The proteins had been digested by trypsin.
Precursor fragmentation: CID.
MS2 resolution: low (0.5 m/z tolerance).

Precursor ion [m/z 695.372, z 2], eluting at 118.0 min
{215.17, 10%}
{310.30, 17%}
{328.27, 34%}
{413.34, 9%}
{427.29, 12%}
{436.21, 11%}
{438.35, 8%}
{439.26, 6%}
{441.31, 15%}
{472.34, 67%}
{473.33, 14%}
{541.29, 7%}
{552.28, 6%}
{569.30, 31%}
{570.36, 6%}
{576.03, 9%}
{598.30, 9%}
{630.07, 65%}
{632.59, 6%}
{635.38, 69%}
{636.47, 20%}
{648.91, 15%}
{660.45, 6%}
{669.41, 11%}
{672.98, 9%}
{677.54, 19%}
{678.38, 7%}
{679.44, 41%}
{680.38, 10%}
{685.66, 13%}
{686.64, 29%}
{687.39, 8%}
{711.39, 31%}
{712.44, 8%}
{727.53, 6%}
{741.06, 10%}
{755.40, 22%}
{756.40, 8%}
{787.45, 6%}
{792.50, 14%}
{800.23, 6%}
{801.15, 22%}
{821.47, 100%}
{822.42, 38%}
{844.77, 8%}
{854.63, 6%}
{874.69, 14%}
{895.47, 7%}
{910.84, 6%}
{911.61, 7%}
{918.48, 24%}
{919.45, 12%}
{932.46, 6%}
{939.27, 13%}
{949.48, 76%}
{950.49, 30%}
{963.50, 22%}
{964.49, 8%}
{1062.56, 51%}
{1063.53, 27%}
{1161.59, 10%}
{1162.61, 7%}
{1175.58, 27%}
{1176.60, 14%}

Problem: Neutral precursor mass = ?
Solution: 1388.729 Da, obtained as 2 × (m/z − 1.00728).

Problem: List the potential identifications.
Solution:
1. MPVLQWYPISR	99%

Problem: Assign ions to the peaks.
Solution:
472.34  y4+
635.38  y5+
821.47  y6+
949.48  y7+
1062.56  y8+
1161.59  y9+
630.07  y10++
328.27  b3+
441.31  b4+
569.30  b5+
755.40  b6+
918.48  b7+
932.46  y7-NH3+
552.28  b5-NH3+
413.34  a4+
541.29  a5+
686.64  parent-H2O++
473.33  y4+ M+1
570.36  b5+ M+1
636.47  y5+ M+1
756.40  b6+ M+1
822.42  y6+ M+1
919.45  b7+ M+1
950.49  y7+ M+1
1063.53  y8+ M+1
1162.61  y9+ M+1

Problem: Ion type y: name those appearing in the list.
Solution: y4, y5, y6, y7, y8, y9 and y10.

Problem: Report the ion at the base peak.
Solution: m/z 821.47 = y6+; the last 6 residues (WYPISR), charge 1+.

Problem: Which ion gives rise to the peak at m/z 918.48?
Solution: The ion at m/z 918.48 is b7+, corresponding to the first 7 residues (MPVLQWY), charge 1+.

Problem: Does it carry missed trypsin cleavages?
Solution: No missed cleavages.